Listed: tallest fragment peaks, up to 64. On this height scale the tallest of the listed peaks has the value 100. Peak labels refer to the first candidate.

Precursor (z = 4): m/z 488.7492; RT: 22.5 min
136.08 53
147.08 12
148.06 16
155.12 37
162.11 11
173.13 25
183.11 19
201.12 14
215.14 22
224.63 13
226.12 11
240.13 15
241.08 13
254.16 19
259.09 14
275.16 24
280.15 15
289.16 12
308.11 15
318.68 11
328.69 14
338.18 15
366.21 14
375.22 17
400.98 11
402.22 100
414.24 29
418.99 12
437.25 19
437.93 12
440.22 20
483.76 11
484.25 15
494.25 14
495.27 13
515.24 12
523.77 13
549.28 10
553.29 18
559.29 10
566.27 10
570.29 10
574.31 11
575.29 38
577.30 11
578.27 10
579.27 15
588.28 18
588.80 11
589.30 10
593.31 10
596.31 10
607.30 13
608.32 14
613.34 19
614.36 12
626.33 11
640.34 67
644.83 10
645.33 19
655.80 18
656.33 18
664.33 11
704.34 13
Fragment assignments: {"148.06": "y1", "402.22": "y6^2", "523.77": "y8^2", "588.28": "y9^2", "644.83": "y10^2", "414.24": "b3", "577.30": "b4", "289.16": "b4^2", "664.33": "b5", "575.29": "b9^2", "559.29": "b13^3", "259.09": "y2-H2O", "515.24": "y8-NH3^2", "579.27": "y9-H2O^2", "280.15": "b4-H2O^2", "566.27": "b9-H2O^2", "484.25": "parent-H2O^4", "136.08": "imm. Y"}
Likeliest peptide: REKYSLEQDIREKEE (99%)
Modified residues: none | Calculated mass: 1950.9647 Da | Error: +1.5 ppm | Backbone bonds with an ion: 8 of 14 | From protein: Epidermal growth factor receptor substrate 15-like 1 (EPS15L1, Q9UBC2) | Position in protein: 398-412 | Precursor neutral mass: 1950.968 Da | Residues whose order the peaks leave open: R1-K3, Q8-D9, I10-K13

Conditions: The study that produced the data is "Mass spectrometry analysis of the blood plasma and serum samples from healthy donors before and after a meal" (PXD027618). The origin of the sample is Homo sapiens. The sample: material: blood serum; clinical group: healthy; extract: endogenous peptides (below 10 kDa ultrafiltrate, C18 desalted). The experiment did not involve protease digestion of the sample. The data come from Q Exactive HF.